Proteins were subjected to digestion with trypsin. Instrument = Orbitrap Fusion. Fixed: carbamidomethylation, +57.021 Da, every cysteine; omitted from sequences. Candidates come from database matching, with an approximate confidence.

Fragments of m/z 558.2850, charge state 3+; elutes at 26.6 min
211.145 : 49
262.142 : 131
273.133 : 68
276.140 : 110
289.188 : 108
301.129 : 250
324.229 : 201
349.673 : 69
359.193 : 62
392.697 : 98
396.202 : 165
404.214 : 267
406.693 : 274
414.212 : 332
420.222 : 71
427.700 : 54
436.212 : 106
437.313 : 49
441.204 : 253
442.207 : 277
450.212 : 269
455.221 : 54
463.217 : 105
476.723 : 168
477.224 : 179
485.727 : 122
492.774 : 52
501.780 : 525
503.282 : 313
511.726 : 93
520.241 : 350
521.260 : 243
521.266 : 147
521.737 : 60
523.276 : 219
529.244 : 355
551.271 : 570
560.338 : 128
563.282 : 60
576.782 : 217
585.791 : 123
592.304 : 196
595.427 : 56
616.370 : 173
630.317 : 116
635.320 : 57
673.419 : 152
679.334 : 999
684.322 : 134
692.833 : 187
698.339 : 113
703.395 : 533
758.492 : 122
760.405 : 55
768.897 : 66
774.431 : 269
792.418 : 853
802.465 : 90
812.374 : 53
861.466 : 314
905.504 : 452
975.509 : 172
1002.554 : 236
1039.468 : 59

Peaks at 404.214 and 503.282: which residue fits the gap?
Difference 99.068, in line with valine (V) (residue mass 99.068).

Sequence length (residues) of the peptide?
It has 15 residues.

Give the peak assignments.
y3 +AAK 289.188; y4 +D 404.214; y5 +V 503.282; y6 +L 616.370; y7 +S 703.395; y8 +A 774.431; y9 +S 861.466; y10 +N 975.509; y12^2 +HF 630.317; b2 +HY 301.129; b3 +L 414.212; b4 +H 551.271; b4^2 276.140; b5 +F 698.339; b5^2 349.673; b6 +N 812.374; b6^2 406.693; b7^2 +S 450.212; b8^2 +A 485.727; b9^2 +S 529.244; b10^2 +L 585.791; b11^2 +V 635.320; b12^2 +D 692.833; b3-18 396.202; b7-18^2 441.204; b8-18^2 476.723; b9-18 1039.468; b9-18^2 520.241; b10-18^2 576.782; b12-17^2 684.322; a2 273.133; a4 523.276; int(SASL) 359.193; b8-18^2 13C 477.224

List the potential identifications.
HYLHFNSASLVDAAK
Reliability: secure
Also possible: none in contention
Apparently also in the isolation window: IPLISATGSTR [z=2] - b2 211.145; b3 324.229; b4 437.313; y5 521.266; y6 592.304; y7 679.334; y8 792.418; y9 905.504; y10 1002.554